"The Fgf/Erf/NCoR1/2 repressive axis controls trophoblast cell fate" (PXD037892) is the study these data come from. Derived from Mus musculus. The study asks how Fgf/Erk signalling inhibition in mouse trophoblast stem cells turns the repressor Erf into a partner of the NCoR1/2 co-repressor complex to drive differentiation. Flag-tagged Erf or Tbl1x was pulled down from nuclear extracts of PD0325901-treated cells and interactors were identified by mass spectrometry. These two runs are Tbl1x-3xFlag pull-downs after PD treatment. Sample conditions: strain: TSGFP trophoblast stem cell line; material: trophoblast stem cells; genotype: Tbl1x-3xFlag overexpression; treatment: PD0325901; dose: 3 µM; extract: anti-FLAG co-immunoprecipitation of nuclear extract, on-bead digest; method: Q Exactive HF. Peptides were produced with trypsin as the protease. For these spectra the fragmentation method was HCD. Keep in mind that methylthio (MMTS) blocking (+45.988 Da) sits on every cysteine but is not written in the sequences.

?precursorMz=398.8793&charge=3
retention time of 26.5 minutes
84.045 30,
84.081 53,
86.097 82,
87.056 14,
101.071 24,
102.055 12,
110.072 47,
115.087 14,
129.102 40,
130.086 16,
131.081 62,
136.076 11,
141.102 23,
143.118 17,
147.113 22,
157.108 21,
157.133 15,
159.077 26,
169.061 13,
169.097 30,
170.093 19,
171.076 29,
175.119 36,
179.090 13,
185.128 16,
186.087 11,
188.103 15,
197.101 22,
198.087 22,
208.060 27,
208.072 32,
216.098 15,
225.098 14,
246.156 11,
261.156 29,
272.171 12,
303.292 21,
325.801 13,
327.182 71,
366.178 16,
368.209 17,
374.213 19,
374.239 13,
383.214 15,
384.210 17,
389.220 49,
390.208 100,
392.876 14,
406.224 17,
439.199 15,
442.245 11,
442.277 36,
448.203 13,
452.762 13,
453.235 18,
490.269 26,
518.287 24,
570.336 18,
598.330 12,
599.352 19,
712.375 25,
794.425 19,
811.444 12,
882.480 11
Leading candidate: QSPAVNSHIGGK
Estimated confidence: confident, 99%
PTMs: none
Elemental formula: C50H83N17O17
Monoisotopic mass: 1193.6153 Da
Precursor error: +0.7 ppm
Intensity explained: 44%
Bond coverage: 8 of 11
Order not fixed by the main ion series: Q1-S2, S7-H8
Identified fragments: 84.045: Q-17 immonium; 84.081: K-17 immonium; 86.097: L/I immonium; 87.056: N immonium; 101.071: a1; 110.072: H immonium; 129.102: y1-18; 130.086: y1-17; 131.081: y3^2+; 147.113: y1; 188.103: a2; 198.087: b2-18; 216.098: b2; 261.156: y3; 327.182: y10^3+; 366.178: b4-18; 374.239: y4; 392.876: precursor-18^3+; 406.224: y8^2+; 490.269: y10^2+; 598.330: y6; 712.375: y7; 811.444: y8; 882.480: y9